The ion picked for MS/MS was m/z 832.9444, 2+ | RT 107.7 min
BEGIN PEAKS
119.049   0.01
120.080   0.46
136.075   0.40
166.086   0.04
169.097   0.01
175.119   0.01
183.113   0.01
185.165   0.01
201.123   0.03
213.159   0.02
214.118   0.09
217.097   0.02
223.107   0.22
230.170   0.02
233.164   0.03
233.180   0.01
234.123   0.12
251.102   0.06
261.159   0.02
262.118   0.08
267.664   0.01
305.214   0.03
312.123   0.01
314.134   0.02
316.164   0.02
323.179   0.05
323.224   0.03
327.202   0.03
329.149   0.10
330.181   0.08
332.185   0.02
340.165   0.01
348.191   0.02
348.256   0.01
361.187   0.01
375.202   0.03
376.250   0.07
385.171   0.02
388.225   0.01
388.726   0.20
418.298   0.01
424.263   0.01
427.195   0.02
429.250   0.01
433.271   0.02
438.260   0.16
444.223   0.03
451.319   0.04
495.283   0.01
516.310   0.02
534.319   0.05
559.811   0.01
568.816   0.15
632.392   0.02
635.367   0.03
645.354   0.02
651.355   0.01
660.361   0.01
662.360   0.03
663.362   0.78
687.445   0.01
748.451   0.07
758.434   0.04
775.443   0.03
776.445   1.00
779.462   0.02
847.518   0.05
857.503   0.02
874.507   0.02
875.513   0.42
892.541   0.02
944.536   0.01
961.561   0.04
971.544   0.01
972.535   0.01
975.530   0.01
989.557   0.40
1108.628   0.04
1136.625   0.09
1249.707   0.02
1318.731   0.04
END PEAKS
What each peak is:
- y1 +F, 166.09
- y2 +Y, 329.15
- b1 +[TMTpro]-A, 376.25
- b2 +G, 433.27
- b3 +T, 534.32
- b4 +E, 663.36
- b5 +L, 776.45
- b6 +V, 875.51
- b7 +N, 989.56
- b8 +F, 1136.63
- b9 +L, 1249.71
- b3-H2O, 516.31
- b4-H2O, 645.35
- b5-H2O, 758.43
- b6-H2O, 857.50
- b7-H2O, 971.54
- b7-NH3, 972.54
- b10-H2O, 1318.73
- a1, 348.26
- a4, 635.37
- a5, 748.45
- a6, 847.52
- a7, 961.56
- a8, 1108.63
- LS-H2O internal, 183.11
- LV-CO internal, 185.17
- LS internal, 201.12
- LV internal, 213.16
- VN internal, 214.12
- SY-CO internal, 223.11
- FL-CO internal, 233.16
- NF-CO internal, 234.12
- SY internal, 251.10
- FL internal, 261.16
- NF internal, 262.12
- LVN internal, 327.20
- FLS-H2O internal, 330.18
- FLS internal, 348.19
- VNF internal, 361.19
- NFL internal, 375.20
- immonium F, 120.08
- immonium Y, 136.08
- cleaved tag, 305.21
Rank 1: [TMTpro]-AGTELVNFLSYF
Probability: 99%
Alternatives: none in contention
Calculated monoisotopic mass: 1663.8782 Da; Error: -2.4 ppm; Bond coverage: 11 of 11; Protein match: Apolipoprotein A-II (APOA2, P02652); Organism: Homo sapiens; Neutral mass: 1663.874 Da; Order not shown by the fragments: none

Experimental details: The sample was prepared from Homo sapiens. Digested with trypsin. Acquisition: HCD on Orbitrap Exploris 480.